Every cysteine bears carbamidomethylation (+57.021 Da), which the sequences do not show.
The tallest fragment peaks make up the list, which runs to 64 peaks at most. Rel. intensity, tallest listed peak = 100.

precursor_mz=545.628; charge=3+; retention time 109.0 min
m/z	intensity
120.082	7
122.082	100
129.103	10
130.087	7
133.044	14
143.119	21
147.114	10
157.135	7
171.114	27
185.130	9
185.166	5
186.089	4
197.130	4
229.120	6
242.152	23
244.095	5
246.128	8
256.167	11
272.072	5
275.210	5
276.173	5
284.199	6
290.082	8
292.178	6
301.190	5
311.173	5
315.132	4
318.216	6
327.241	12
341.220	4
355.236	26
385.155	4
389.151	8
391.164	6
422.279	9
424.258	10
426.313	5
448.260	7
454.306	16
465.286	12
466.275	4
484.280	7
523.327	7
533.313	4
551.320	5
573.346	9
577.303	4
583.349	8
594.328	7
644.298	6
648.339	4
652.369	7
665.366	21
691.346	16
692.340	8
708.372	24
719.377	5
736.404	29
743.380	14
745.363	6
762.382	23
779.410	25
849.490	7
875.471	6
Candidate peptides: {"VAALVECIANEFK(+43.01)K": "highly likely, 90%"}
Modifications: carbamylation on K13
Theoretical neutral mass: 1633.8498 Da
Bond coverage: 12 of 13
Organism: Ixodes scapularis
Neutral mass: 1633.862 Da
Order taken from the database: V1-A2
Assigned peaks:
mz,ion
120.082,Imm-F
129.103,y1-H2O
130.087,y1-NH3
133.044,Imm-C(cam)
143.119,a2
147.114,y1
157.135,internal AL-CO
171.114,b2
185.130,internal AL
186.089,internal AN
229.120,internal VE
242.152,b3
244.095,internal NE
256.167,internal AAL
272.072,internal EC-H2O
284.199,internal ALV
290.082,internal EC
301.190,y2-NH3
315.132,internal ANE
318.216,y2
327.241,a4
355.236,b4
389.151,internal VEC
391.164,internal NEF
426.313,a5
448.260,y3-NH3
454.306,b5
465.286,y3
577.303,y4-NH3
583.349,b6
594.328,y4
691.346,y5-NH3
708.372,y5
743.380,b7
762.382,y6-NH3
779.410,y6
875.471,y7-NH3

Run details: Organisms in this study: Ixodes scapularis and Oryctolagus cuniculus. Recorded for this sample: extract: urea protein extract, trypsin digest. Cleaved with trypsin. What were the spectra measured on? Q Exactive HF.